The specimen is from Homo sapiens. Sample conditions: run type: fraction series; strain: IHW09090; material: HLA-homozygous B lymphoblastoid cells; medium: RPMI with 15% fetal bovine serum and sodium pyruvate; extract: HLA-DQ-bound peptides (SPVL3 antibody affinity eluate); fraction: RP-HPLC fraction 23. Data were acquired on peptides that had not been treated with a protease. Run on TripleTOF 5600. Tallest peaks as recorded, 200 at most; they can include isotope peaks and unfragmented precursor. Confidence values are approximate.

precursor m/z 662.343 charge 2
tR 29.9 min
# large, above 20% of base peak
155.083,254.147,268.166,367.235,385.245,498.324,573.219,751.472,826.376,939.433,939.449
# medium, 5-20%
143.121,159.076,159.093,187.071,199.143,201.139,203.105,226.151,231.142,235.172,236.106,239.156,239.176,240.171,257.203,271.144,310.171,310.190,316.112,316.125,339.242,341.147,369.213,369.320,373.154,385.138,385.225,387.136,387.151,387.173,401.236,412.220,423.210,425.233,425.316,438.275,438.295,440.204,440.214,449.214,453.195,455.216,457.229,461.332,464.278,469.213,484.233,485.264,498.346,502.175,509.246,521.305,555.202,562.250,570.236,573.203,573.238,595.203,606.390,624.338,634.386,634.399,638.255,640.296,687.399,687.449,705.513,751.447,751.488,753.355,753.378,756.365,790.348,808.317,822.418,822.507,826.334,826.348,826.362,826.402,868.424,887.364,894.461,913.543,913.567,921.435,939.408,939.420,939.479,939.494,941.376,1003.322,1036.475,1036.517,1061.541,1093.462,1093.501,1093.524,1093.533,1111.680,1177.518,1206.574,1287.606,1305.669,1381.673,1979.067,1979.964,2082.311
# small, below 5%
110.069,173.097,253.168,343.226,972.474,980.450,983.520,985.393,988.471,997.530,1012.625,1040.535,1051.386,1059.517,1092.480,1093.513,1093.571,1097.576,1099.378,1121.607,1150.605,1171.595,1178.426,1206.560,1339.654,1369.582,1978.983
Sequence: GEEADAPGVIPGIV, probability 0.99
Mods: none
Theoretical neutral mass: 1322.6718 Da
Explained intensity: 30%
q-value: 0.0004
From protein: CD99 antigen (CD99, P14209)
Organism: Homo sapiens
Residues whose order the peaks leave open: G1-E2, P7-V9, I13-V14
Explained peaks: a(2) at 159.076, b(2) at 187.071, internal-IPG at 268.166, b(3) at 316.112, internal-DAPG at 341.147, y(4)-H2O at 367.235, y(4) at 385.245, b(4) at 387.151, y(5) at 498.324, b(5) at 502.175, internal-PGVIPG at 521.305, b(6)-H2O at 555.202, b(6) at 573.219, y(8) at 751.472, y(9) at 822.507, b(9) at 826.362, b(10)-H2O at 921.435, b(10) at 939.449, b(11) at 1036.475, b(12) at 1093.524